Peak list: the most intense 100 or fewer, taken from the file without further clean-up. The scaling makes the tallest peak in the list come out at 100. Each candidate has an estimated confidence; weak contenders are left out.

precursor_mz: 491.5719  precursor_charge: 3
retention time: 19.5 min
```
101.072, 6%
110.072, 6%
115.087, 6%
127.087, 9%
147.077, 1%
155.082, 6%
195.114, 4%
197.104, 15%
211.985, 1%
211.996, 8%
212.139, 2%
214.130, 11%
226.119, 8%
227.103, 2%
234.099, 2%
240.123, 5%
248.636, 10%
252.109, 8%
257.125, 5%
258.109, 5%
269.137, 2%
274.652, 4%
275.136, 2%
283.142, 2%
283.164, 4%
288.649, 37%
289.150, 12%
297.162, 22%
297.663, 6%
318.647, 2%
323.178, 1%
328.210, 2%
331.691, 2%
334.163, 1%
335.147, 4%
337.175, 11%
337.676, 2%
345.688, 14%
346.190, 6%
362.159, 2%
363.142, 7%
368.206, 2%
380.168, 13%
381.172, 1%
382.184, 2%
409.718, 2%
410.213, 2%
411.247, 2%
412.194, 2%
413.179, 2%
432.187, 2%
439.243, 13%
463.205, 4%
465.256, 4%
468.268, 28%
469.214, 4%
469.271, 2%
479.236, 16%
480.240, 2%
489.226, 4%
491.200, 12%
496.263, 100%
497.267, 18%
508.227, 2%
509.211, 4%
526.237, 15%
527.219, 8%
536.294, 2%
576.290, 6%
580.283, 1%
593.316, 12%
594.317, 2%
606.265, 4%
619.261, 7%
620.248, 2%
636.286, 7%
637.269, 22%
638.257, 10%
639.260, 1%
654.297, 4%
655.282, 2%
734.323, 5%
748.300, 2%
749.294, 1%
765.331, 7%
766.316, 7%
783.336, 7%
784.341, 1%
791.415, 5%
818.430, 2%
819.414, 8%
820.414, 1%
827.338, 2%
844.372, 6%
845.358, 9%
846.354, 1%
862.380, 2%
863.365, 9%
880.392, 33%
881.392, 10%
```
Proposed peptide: GRPQGPPQ[+0.9840]QGGHQQ
Confidence in the match: moderate, 80%
Other possibilities: GRPQGPPQQ[+0.9840]GGHQQ [very weak, 20%]
The doubt is over which residue is modified.
From protein: Salivary acidic proline-rich phosphoprotein 1/2 (PRH1, P02810) | Protein positions: 123-136 | Precursor neutral mass: 1471.694 Da
Peak labels (first sequence): 147.08 y1, 275.14 y2, 412.19 y3, 469.21 y4, 526.24 y5, 654.30 y6, 783.34 y7, 880.39 y8, 489.23 y9 2+, 214.13 b2, 439.24 b4, 496.26 b5, 248.64 b5 2+, 593.32 b6, 297.16 b6 2+, 345.69 b7 2+, 819.41 b8, 410.21 b8 2+, 257.13 y2-H2O, 258.11 y2-NH3, 509.21 y5-NH3, 637.27 y6-NH3, 766.32 y7-NH3, 863.37 y8-NH3, 432.19 y8-NH3 2+, 197.10 b2-NH3, 479.24 b5-NH3, 240.12 b5-NH3 2+, 576.29 b6-NH3, 288.65 b6-NH3 2+, 337.18 b7-NH3 2+, 411.25 a4, 468.27 a5, 791.42 a8, 127.09 int. GP-CO, 155.08 int. GP, 195.11 int. PP, 226.12 int. PQ, 227.10 int. PQ[+0.9840], 252.11 int. GGH, 283.14 int. PQG, 380.17 int. QGGH, 606.27 int. PQ[+0.9840]QGGH, 101.07 imm(Q), 110.07 imm(H), 289.15 b6-NH3 2+ isotope, 297.66 b6 2+ isotope, 337.68 b7-NH3 2+ isotope, 346.19 b7 2+ isotope, 381.17 int. QGGH isotope, 469.27 a5 isotope, 480.24 b5-NH3 isotope, 497.27 b5 isotope, 594.32 b6 isotope, 784.34 y7 isotope, 820.41 b8 isotope, 881.39 y8 isotope

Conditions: The sample was sourced from Homo sapiens. Experimental condition: material: stimulated saliva; extract: LysC and trypsin digest; method: nano-LC C18 reversed phase, Q Exactive HF, top12 DDA HCD. Tandem mass spectra were obtained by HCD.